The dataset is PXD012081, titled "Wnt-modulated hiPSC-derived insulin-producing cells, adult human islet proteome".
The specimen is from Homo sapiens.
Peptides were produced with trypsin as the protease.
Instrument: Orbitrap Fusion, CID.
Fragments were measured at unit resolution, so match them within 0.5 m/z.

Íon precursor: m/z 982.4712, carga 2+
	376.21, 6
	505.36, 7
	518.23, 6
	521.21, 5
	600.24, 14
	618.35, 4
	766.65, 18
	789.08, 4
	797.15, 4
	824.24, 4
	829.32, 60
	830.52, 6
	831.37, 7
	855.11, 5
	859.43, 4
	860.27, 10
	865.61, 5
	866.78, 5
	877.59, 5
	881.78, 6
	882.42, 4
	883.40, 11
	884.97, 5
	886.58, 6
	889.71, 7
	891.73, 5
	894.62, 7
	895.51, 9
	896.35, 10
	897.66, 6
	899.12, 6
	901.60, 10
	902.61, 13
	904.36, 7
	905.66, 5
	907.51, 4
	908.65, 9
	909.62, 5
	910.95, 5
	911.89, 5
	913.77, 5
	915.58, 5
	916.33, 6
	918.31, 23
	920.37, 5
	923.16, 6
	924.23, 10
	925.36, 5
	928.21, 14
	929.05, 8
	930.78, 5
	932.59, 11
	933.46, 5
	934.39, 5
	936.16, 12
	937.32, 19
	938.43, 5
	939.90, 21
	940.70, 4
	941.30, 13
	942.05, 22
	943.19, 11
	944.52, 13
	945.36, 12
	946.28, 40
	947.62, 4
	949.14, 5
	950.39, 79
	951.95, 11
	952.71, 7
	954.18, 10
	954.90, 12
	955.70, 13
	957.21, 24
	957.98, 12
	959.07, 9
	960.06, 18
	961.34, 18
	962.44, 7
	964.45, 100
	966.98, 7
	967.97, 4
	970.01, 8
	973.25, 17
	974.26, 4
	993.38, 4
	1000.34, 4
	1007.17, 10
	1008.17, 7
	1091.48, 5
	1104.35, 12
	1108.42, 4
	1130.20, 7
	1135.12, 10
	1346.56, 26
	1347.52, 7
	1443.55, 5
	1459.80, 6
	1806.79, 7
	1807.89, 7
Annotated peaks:
mz,ion
376.21,y1
505.36,y2
829.32,y5
957.21,y6
1104.35,y7
1346.56,y9
766.65,y11 2+
831.37,y12 2+
860.27,b7
1007.17,b8
1135.12,b9
600.24,b5-H2O
973.25,prec-H2O 2+
830.52,y5 isotope
1008.17,b8 isotope
1347.52,y9 isotope
Rank 1: (ac)-MEESVNQM(ox)QPLNEK(tmt)
Confidence: confident
Next best: none in contention
PTMs: acetylation on the N-terminus, oxidation on M8 and a TMT 6/10/11-plex tag on K14; Elemental formula: C78[13C]4H135N20[15N]O30S2; Theoretical neutral mass: 1962.9230 Da; Backbone bonds with an ion: 8 of 13; Taxon: Homo sapiens; Observed mass: 1962.928 Da; Order not shown by the fragments: M1-E2, S4-V5, N6-Q7, P10-N12